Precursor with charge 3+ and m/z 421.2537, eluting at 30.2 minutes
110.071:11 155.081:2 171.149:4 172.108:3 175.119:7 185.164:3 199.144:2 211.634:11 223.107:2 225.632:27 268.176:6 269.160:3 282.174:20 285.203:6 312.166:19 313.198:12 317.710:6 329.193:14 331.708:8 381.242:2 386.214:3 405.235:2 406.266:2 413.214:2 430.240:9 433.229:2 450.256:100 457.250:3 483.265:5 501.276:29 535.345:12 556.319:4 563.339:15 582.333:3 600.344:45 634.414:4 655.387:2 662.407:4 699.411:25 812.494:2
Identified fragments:
* 175.119 = y1
* 329.193 = y3
* 430.240 = y4
* 501.276 = y5
* 600.344 = y6
* 699.411 = y7
* 812.494 = y8
* 313.198 = b3
* 450.256 = b4
* 225.632 = b4++
* 563.339 = b5
* 282.174 = b5++
* 662.407 = b6
* 331.708 = b6++
* 381.242 = b7++
* 312.166 = y3-NH3
* 413.214 = y4-NH3
* 483.265 = y5-H2O
* 582.333 = y6-H2O
* 433.229 = b4-NH3
* 285.203 = a3
* 535.345 = a5
* 634.414 = a6
* 155.081 = internal-PG
* 171.149 = internal-VV-CO
* 199.144 = internal-VV
* 110.071 = imm. H
Top candidate: RGVHIVVATPGR
Estimated probability: 0.99
Molecular formula: C55H96N20O14; Error: -1.8 ppm; Bonds covered: 8 of 11; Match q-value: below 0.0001; Protein match: DEAD-box ATP-dependent RNA helicase 35 (RH35, Q9LU46); Protein positions: 277-288; Organism: Arabidopsis thaliana; Measured neutral mass: 1260.739 Da

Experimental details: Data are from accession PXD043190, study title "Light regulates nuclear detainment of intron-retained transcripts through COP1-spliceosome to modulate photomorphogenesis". The sample comes from Arabidopsis thaliana. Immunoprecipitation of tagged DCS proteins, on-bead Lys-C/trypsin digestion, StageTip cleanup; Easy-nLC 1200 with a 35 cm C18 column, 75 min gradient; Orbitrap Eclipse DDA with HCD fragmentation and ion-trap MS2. Digested with trypsin. The experiment used HCD for fragmentation.